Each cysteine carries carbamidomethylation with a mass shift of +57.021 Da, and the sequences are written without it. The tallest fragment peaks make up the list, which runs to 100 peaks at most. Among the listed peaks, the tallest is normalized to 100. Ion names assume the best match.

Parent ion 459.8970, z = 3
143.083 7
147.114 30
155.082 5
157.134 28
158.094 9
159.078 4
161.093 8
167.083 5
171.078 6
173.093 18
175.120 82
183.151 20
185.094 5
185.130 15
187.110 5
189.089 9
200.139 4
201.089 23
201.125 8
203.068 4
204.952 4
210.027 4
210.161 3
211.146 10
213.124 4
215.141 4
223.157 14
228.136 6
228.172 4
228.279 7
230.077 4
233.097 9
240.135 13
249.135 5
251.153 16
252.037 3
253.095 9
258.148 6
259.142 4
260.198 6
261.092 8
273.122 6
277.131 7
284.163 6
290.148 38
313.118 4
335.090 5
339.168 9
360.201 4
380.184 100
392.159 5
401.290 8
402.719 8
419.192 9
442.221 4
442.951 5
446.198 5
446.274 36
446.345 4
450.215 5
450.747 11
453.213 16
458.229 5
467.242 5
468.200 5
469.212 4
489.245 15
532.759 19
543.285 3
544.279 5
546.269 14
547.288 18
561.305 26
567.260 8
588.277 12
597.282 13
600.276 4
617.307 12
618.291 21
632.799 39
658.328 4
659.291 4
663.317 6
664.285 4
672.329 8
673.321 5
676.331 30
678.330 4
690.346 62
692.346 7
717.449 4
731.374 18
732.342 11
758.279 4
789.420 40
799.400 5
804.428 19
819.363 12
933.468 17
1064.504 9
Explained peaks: 175.120 y1 +R, 290.148 y2 +D, 419.192 y3 +E, 547.288 y4 +K, 676.331 y5 +E, 804.428 y6 +K, 402.719 y6^2+, 933.468 y7 +E, 467.242 y7^2+, 1064.504 y8 +M, 532.759 y8^2+, 597.282 y9^2+ +E, 632.799 y10^2+ +A, 185.130 b2 +IA, 158.094 y1-NH3, 273.122 y2-NH3, 458.229 y7-H2O^2+, 588.277 y9-H2O^2+, 157.134 a2
Proposed peptides:
1. IAEMEKEKEDR | near certain
Modified residues: none; Theoretical neutral mass: 1376.6606 Da; Precursor error: +6.2 ppm; Explained intensity: 31%; Bond coverage: 10 of 10; Taxon: Bombyx mori; Observed mass: 1376.669 Da

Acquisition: The sample derives from Bombyx mori. Sample details: material: whole animal; time: egg, freshly laid (white); stage: egg. The digesting enzyme was trypsin. Mass spectrometer Orbitrap Exploris 480, fragmentation HCD.